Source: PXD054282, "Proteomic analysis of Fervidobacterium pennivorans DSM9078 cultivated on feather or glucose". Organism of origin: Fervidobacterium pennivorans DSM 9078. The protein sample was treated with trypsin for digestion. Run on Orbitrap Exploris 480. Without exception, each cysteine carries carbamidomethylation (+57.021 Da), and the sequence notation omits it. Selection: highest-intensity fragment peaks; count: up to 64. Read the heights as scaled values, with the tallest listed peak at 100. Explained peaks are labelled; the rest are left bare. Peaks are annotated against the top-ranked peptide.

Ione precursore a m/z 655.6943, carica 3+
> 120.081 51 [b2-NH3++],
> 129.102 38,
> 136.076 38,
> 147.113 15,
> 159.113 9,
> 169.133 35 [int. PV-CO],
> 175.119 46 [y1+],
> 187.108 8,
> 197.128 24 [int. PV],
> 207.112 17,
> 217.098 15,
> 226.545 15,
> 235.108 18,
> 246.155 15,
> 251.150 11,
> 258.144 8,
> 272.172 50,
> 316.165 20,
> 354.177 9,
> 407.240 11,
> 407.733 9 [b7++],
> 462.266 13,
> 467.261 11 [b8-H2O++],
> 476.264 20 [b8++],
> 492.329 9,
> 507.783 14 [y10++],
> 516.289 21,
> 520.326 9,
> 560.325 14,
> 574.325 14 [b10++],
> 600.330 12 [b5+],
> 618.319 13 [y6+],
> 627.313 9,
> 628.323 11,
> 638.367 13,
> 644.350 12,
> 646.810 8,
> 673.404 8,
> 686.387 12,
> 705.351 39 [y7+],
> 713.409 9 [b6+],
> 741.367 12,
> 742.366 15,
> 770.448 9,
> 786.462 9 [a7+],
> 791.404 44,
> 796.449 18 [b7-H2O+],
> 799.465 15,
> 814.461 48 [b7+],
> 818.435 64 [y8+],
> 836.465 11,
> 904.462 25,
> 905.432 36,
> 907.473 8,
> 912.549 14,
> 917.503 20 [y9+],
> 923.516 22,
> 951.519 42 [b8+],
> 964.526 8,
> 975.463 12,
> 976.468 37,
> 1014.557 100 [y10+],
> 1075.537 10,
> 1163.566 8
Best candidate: RVIACITHPVLSSGAVER [almost certain, 99%]
Modified residues: only the fixed ones
Theoretical neutral mass: 1964.0626 Da
Mass error: -0.8 ppm
Matched intensity: 45%
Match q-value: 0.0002
Taxon: Fervidobacterium pennivorans